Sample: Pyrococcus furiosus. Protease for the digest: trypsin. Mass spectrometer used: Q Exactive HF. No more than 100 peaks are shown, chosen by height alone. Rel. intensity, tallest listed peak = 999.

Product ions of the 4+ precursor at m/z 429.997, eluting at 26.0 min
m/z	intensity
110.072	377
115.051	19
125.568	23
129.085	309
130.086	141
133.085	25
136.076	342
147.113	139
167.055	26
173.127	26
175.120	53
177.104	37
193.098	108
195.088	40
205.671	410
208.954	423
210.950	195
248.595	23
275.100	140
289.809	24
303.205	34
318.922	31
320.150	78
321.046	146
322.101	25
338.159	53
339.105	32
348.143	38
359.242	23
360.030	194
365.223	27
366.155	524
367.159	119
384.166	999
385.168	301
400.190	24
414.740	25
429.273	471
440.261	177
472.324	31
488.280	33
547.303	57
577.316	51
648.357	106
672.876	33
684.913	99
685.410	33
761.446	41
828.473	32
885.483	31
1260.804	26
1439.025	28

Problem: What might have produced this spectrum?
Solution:
* AGGYLRPLQLAHHGVK [0.99]

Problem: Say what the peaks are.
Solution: 110.072 -> H immonium, 130.086 -> y1-NH3, 136.076 -> Y immonium, 147.113 -> y1, 303.205 -> y3, 414.740 -> b8++, 440.261 -> y4, 577.316 -> y5, 648.357 -> y6, 684.913 -> y12++, 685.410 -> y12++ isotope, 761.446 -> y7, 828.473 -> b8

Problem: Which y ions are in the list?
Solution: y1, y3, y4, y5, y6, y7 and y12.